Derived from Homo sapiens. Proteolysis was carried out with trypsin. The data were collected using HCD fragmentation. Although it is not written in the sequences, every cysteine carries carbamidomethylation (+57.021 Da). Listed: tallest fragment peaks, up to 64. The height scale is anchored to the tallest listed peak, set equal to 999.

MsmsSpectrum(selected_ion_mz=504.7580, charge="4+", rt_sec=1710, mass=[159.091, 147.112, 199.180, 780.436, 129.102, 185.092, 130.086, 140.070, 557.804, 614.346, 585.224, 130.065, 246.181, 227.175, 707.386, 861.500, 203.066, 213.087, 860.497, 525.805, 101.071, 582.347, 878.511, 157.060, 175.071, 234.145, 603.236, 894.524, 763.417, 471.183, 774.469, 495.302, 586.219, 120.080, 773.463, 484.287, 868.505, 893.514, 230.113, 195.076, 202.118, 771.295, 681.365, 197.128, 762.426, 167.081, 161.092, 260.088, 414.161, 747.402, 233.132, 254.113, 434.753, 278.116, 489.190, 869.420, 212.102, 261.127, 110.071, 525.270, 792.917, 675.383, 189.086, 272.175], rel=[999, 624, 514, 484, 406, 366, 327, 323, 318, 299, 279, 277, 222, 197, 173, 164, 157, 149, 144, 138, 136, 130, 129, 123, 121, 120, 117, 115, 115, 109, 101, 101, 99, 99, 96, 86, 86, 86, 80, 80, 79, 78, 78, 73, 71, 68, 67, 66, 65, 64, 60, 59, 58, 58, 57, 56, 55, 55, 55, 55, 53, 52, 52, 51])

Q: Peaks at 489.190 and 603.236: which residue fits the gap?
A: A difference of 114.046 is observed; it matches asparagine (N), residue mass 114.043.

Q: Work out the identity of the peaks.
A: 147.11 -> y1, 246.18 -> y2, 868.51 -> y7, 434.75 -> y7²⁺, 484.29 -> y8²⁺, 557.80 -> y9²⁺, 614.35 -> y10²⁺, 707.39 -> y11²⁺, 792.92 -> y13²⁺, 230.11 -> b2, 489.19 -> b5, 603.24 -> b6, 129.10 -> y1-H2O, 130.09 -> y1-NH3, 525.81 -> y9-CH4SO²⁺, 582.35 -> y10-CH4SO²⁺, 675.38 -> y11-CH4SO²⁺, 212.10 -> b2-H2O, 213.09 -> b2-NH3, 414.16 -> b4-H2O, 471.18 -> b5-H2O, 585.22 -> b6-H2O, 101.07 -> a1, 202.12 -> a2, 161.09 -> int. TS-CO, 175.07 -> int. SD-CO, 189.09 -> int. TS, 203.07 -> int. SD, 233.13 -> int. LM[Oxidation]-CO, 260.09 -> int. SDG, 261.13 -> int. LM[Oxidation], 110.07 -> immonium H, 159.09 -> immonium W

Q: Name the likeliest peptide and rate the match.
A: QTSDGNWLM[Oxidation]VHRTEVVK
Posterior probability: 99%

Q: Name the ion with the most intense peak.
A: The peak at m/z 159.091 is immonium W: the immonium ion of tryptophan.